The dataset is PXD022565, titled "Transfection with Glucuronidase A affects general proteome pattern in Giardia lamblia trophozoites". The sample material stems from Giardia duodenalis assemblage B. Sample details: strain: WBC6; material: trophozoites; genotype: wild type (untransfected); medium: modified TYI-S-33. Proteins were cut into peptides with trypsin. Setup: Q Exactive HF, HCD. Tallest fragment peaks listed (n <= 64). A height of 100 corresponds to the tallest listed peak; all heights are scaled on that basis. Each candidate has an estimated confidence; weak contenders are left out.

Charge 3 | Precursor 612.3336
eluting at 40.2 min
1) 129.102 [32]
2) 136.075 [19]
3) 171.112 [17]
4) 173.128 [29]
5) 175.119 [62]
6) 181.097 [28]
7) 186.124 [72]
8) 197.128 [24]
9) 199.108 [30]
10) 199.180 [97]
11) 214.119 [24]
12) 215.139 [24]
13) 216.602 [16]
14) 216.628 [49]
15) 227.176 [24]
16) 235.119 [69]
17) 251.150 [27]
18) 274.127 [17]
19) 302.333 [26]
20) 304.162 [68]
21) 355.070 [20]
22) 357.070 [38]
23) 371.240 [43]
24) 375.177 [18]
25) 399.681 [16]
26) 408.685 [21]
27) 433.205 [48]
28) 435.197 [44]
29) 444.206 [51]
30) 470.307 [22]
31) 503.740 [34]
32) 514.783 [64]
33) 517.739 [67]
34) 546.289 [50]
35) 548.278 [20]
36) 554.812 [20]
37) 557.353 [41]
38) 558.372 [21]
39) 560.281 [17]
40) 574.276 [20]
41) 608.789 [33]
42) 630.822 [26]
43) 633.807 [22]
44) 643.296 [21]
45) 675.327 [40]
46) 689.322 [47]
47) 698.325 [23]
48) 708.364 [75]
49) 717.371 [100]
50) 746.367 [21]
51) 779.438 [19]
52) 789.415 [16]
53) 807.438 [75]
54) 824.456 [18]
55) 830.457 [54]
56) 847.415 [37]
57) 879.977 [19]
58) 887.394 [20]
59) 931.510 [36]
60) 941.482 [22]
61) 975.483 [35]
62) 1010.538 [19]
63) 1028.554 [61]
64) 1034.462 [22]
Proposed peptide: LHADTLGVPTLC[Carbamidomethyl]SVPVR (99%)
Calculated monoisotopic mass: 1833.9771 Da; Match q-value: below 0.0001; From protein: Putative hybrid cluster protein (QR46_2867, A0A132NSS8); Organism: Giardia duodenalis; Stretches of unproven order: L1-H2, A3-G7, C12-S13, P15-V16
Peak labels: 175.12: y1 | 186.12: y3²⁺ | 251.15: b2 | 371.24: y3 | 470.31: y4 | 514.78: y9²⁺ | 630.82: b12-H2O²⁺ | 708.36: b7 | 717.37: y6 | 779.44: a8 | 807.44: b8 | 830.46: y7 | 931.51: y8 | 1010.54: y9-H2O | 1028.55: y9